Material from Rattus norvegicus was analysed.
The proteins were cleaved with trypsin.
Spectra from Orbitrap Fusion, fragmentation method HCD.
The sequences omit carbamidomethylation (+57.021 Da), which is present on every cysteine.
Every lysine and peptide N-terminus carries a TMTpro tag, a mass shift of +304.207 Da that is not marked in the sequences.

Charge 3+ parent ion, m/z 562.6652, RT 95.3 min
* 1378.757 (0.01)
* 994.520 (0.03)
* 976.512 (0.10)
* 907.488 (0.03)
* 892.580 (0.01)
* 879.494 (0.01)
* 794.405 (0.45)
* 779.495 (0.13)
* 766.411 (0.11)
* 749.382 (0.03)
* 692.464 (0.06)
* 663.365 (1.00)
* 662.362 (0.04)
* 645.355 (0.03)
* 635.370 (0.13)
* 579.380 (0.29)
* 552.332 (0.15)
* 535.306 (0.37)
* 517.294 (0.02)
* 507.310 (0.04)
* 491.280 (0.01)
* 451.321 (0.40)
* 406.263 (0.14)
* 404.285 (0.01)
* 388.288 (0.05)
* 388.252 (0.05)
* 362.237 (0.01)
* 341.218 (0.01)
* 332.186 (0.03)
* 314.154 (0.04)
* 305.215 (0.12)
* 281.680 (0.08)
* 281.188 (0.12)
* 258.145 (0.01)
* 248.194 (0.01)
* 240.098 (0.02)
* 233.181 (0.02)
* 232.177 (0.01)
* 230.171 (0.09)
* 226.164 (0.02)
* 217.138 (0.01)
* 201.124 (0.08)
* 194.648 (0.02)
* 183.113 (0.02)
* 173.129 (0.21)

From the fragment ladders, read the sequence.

The neutral mass calculated from the precursor m/z 562.6652 and charge 3+ is 1684.974 Da.

The y-ion series, read from the C-terminus, with a start of 19.018 (water plus a proton):
y1 451.321: +432.303 = K(+304.21)
y2 579.380: +128.059 = Q
y3 692.464: +113.084 = L/I
y4 779.495: +87.031 = S
y5 892.580: +113.085 = L/I
Between the last y ion and the whole peptide (MH+): 793.40 = a gap of unknown composition

b series (read from the N-terminus; start 1.007, a proton):
b1 406.263: +405.256 = T with the terminal +304.21
b2 535.306: +129.043 = E
b3 663.365: +128.059 = Q
b4 794.405: +131.040 = M
b5 907.488: +113.083 = L/I
b6 994.520: +87.032 = S
From the last b ion up to MH+ less water: 673.45 = a gap of unknown composition

matched_peptide = TEQMISIQK; calculated_mass = 1684.968 Da. Note that the steps do not separate L from I.

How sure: 99%
Assignments: {"int(IS-CO)": 173.13, "int(IS-H2O)": 183.11, "int(IS)": 201.12, "y1²⁺": 226.16, "y2-NH3²⁺": 281.68, "tag ion": 305.22, "b1": 406.26, "y1": 451.32, "a2": 507.31, "b2-H2O": 517.29, "b2": 535.31, "y2": 579.38, "a3": 635.37, "b3-H2O": 645.36, "b3": 663.37, "y3": 692.46, "a4": 766.41, "y4": 779.50, "b4": 794.41, "a5": 879.49, "y5": 892.58, "b5": 907.49, "b6-H2O": 976.51, "b6": 994.52}